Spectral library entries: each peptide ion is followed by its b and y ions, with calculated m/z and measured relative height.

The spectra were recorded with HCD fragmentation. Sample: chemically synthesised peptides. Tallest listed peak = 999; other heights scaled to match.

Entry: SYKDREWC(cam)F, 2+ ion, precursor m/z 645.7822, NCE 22
> (166.086,176) y1
> (251.103,100) b2
> (326.117,436) y2
> (494.225,91) b4
> (512.196,82) y3
> (520.735,413) y7^2+
> (563.243,999) b8^2+
> (779.368,159) b6
> (797.340,139) y5
> (912.367,346) y6
> (965.448,337) b7
> (1040.462,301) y7

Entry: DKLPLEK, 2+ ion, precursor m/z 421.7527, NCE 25
> (147.113,173) y1
> (227.637,2) b4^2+
> (243.650,4) y4^2+
> (244.129,300) b2
> (276.155,119) y2
> (300.192,4) y5^2+
> (348.700,2) b6^2+
> (357.213,282) b3
> (364.239,399) y6^2+
> (389.239,41) y3
> (454.266,27) b4
> (486.292,999) y4
> (567.350,41) b5
> (599.376,787) y5
> (696.393,75) b6
> (727.471,6) y6

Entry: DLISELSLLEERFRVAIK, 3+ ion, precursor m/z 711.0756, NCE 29
> (147.113,27) y1
> (229.118,282) b2
> (260.197,8) y2
> (342.202,74) b3
> (429.234,20) b4
> (445.290,4) y7^2+
> (509.811,8) y8^2+
> (558.277,10) b5
> (574.333,11) y9^2+
> (630.875,16) y10^2+
> (687.417,25) y11^2+
> (730.933,116) y12^2+
> (787.475,145) y13^2+
> (851.996,160) y14^2+
> (895.512,999) y15^2+
> (952.054,412) y16^2+
> (993.057,13) b17^2+

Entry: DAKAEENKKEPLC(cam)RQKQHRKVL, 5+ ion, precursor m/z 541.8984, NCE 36
> (132.102,269) y1
> (187.071,223) b2
> (231.170,43) y2
> (315.166,50) b3
> (326.716,75) y5^2+
> (359.265,22) y3
> (386.203,151) b4
> (390.746,23) y6^2+
> (451.595,14) y10^3+
> (489.289,17) y11^3+
> (507.764,116) b9^2+
> (515.246,105) b5
> (515.366,30) y4
> (521.640,999) y12^3+
> (564.654,222) y13^3+
> (572.286,268) b10^2+
> (607.353,725) y14^3+
> (642.667,71) b16^3+
> (650.051,162) y15^3+
> (652.425,122) y5
> (676.888,122) y10^2+
> (688.065,137) y16^3+
> (731.080,104) y17^3+
> (733.430,56) y11^2+
> (774.094,80) y18^3+
> (781.957,602) y12^2+
> (797.773,130) y19^3+
> (846.478,143) y13^2+
> (886.427,37) b8
> (910.525,35) y14^2+

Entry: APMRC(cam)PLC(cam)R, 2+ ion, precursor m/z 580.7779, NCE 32
> (169.097,221) b2
> (175.119,999) y1
> (300.138,32) b3
> (308.638,54) b5^2+
> (335.150,83) y2
> (357.165,44) b6^2+
> (413.707,46) b7^2+
> (431.213,117) y6^2+
> (448.234,50) y3
> (456.239,236) b4
> (493.722,76) b8^2+
> (496.733,108) y7^2+
> (545.286,636) y4
> (616.269,190) b5
> (705.317,583) y5
> (826.406,322) b7
> (986.437,226) b8
> (992.459,33) y7

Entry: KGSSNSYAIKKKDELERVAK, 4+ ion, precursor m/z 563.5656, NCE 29
> (137.081,23) b3^2+
> (147.113,197) y1
> (186.124,34) b2
> (218.150,39) y2
> (237.163,31) y4^2+
> (273.156,11) b3
> (281.135,26) b6^2+
> (317.218,22) y3
> (358.227,119) y6^2+
> (362.667,20) b7^2+
> (398.185,39) b8^2+
> (405.907,28) y10^3+
> (422.748,151) y7^2+
> (431.582,19) b12^3+
> (448.605,97) y11^3+
> (469.925,44) b13^3+
> (473.319,33) y4
> (474.231,48) b5
> (480.261,58) y8^2+
> (486.300,128) y12^3+
> (509.979,101) y13^3+
> (512.939,46) b14^3+
> (544.309,196) y9^2+
> (550.633,90) b15^3+
> (561.263,307) b6
> (582.822,68) b11^2+
> (593.344,82) y15^3+
> (602.362,135) y5
> (608.356,402) y10^2+
> (631.358,99) y16^3+
> (645.681,39) b17^3+
> (646.870,42) b12^2+
> (660.369,103) y17^3+
> (672.404,362) y11^2+
> (678.704,25) b18^3+
> (689.380,196) y18^3+
> (702.383,295) b19^3+
> (704.383,197) b13^2+
> (708.387,999) y19^3+
> (715.446,62) y6
> (724.326,82) b7
> (728.946,224) y12^2+
> (764.464,421) y13^2+
> (768.904,37) b14^2+
> (795.363,151) b8
> (845.996,102) y14^2+
> (889.512,78) y15^2+
> (908.447,67) b9
> (946.534,30) y16^2+
> (959.516,53) y8
> (990.050,22) y17^2+
> (1036.542,15) b10
> (1087.611,38) y9
> (1215.706,20) y10

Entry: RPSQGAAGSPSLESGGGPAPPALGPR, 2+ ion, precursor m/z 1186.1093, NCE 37
> (175.119,457) y1
> (254.161,399) b2
> (272.172,248) y2
> (329.193,508) y3
> (341.193,143) b3
> (442.277,296) y4
> (469.252,182) b4
> (513.314,82) y5
> (526.273,85) b5
> (597.310,140) b6
> (610.367,222) y6
> (668.347,216) b7
> (707.420,999) y7
> (725.369,195) b8
> (748.858,252) b17^2+
> (778.457,92) y8
> (812.401,614) b9
> (875.510,241) y9
> (932.531,212) y10
> (989.553,228) y11
> (996.486,173) b11
> (1046.574,248) y12
> (1099.053,94) b25^2+
> (1109.570,266) b12
> (1133.606,961) y13
> (1238.612,567) b13
> (1262.649,124) y14
> (1325.644,110) b14
> (1382.666,167) b15
> (1439.687,140) b16
> (1462.765,119) y16
> (1496.709,346) b17
> (1559.818,702) y17
> (1646.850,149) y18
> (1664.799,752) b19
> (1774.908,198) y20
> (1845.945,106) y21
> (1902.967,169) y22